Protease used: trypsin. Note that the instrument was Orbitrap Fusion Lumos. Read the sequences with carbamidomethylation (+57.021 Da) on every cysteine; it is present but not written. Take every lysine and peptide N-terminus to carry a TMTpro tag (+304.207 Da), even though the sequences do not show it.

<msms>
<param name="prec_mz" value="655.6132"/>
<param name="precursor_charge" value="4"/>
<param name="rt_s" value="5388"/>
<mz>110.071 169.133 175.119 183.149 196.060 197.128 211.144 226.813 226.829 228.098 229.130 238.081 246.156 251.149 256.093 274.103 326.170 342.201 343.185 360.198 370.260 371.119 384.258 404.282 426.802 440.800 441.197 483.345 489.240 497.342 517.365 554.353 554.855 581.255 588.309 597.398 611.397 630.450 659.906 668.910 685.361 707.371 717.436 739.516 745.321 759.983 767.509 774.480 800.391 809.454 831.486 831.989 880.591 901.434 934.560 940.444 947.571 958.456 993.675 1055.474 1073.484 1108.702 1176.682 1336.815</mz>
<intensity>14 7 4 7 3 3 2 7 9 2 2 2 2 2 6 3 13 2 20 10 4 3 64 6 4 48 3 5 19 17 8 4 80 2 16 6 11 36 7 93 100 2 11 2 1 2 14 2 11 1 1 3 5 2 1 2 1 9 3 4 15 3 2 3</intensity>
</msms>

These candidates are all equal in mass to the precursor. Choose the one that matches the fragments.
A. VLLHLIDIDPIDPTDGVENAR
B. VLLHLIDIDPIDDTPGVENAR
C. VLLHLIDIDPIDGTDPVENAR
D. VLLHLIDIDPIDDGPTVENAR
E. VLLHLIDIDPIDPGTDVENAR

Candidate C. The counts of b and y ions that match are 23 for A, 23 for B, 27 for C, 23 for D and 23 for E.

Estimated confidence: 0.99
Annotation: 110.071 [H immonium], 169.133 [PV-CO internal], 175.119 [y1], 183.149 [PI-CO internal], 197.128 [PV internal], 211.144 [PI internal], 229.130 [y2-NH3], 246.156 [y2], 251.149 [LH internal], 256.093 [DGT-H2O internal], 274.103 [DGT internal], 326.170 [IDP internal], 342.201 [LID internal], 343.185 [y6(2+)], 360.198 [y3], 384.258 [b4(2+)], 404.282 [b1], 440.800 [b5(2+)], 441.197 [DIDP internal], 489.240 [y4], 497.342 [b6(2+)], 517.365 [b2], 554.855 [b7(2+)], 588.309 [y5], 611.397 [b8(2+)], 630.450 [b3], 659.906 [b9-H2O(2+)], 668.910 [b9(2+)], 685.361 [y6], 717.436 [b10(2+)], 739.516 [a4], 767.509 [b4], 800.391 [y7], 831.486 [b12(2+)], 831.989 [b12(2+) isotope], 880.591 [b5], 901.434 [y8], 940.444 [y9-H2O], 958.456 [y9], 993.675 [b6], 1055.474 [y10-H2O], 1073.484 [y10], 1108.702 [b7], 1336.815 [b9]